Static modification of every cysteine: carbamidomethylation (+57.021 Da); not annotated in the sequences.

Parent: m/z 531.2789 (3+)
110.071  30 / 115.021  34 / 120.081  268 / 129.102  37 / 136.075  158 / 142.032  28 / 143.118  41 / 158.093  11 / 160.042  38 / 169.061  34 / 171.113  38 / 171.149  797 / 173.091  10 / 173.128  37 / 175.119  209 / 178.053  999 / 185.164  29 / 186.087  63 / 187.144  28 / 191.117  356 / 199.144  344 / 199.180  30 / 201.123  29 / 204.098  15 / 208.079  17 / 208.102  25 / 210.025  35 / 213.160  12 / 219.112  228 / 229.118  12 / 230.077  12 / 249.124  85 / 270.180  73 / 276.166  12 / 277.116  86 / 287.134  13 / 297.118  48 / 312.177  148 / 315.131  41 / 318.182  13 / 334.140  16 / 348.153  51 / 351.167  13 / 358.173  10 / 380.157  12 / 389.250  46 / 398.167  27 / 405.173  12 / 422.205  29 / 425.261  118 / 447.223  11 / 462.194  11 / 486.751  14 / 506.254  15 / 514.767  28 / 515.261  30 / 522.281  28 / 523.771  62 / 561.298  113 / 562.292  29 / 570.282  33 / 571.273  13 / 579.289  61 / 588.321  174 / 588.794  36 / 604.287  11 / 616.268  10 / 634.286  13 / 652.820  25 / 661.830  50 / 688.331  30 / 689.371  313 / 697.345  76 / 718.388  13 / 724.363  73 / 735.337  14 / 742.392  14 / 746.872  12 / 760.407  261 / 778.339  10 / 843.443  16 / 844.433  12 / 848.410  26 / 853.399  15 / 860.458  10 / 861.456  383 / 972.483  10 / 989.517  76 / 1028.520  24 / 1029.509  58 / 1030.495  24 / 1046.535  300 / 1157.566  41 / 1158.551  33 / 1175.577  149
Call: VVAFEGQTATYLHR
Reliability: 0.99
Close rivals: n/a
PTMs: none | Precursor mass error: -0.4 ppm | Explained intensity: 72% | Observed mass: 1590.815 Da | Order not fixed by the main ion series: none
Fragment annotation: 110.071 = H immonium | 120.081 = F immonium | 136.075 = Y immonium | 143.118 = int. VA-CO | 158.093 = y1-NH3+ | 171.113 = int. VA | 171.149 = a2+ | 173.091 = int. TA | 175.119 = y1+ | 186.087 = int. GQ | 191.117 = int. AF-CO | 199.144 = b2+ | 219.112 = int. AF | 249.124 = int. FE-CO | 270.180 = b3+ | 277.116 = int. FE | 287.134 = int. GQT | 297.118 = int. EGQ-H2O | 312.177 = y2+ | 315.131 = int. EGQ | 318.182 = int. VAF | 334.140 = int. FEG | 348.153 = int. AFE | 358.173 = int. GQTA | 405.173 = int. AFEG | 425.261 = y3+ | 447.223 = int. VAFE | 462.194 = int. FEGQ | 486.751 = y8-NH3++ | 514.767 = y9-H2O++ | 515.261 = y9-NH3++ | 523.771 = y9++ | 579.289 = y10-H2O++ | 588.321 = y4+ | 652.820 = y11-H2O++ | 661.830 = y11++ | 689.371 = y5+ | 697.345 = y12++ | 742.392 = y6-H2O+ | 746.872 = y13++ | 760.407 = y6+ | 843.443 = y7-H2O+ | 844.433 = y7-NH3+ | 861.456 = y7+ | 972.483 = y8-NH3+ | 989.517 = y8+ | 1028.520 = y9-H2O+ | 1029.509 = y9-NH3+ | 1046.535 = y9+ | 1157.566 = y10-H2O+ | 1158.551 = y10-NH3+ | 1175.577 = y10+

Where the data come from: The material is from Amycolatopsis mediterranei S699. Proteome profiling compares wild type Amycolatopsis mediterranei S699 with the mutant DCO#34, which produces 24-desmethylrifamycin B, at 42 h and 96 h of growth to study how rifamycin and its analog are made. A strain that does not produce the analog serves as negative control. Sample details: material: cells. Proteins were subjected to digestion with trypsin. These spectra were measured on Q Exactive.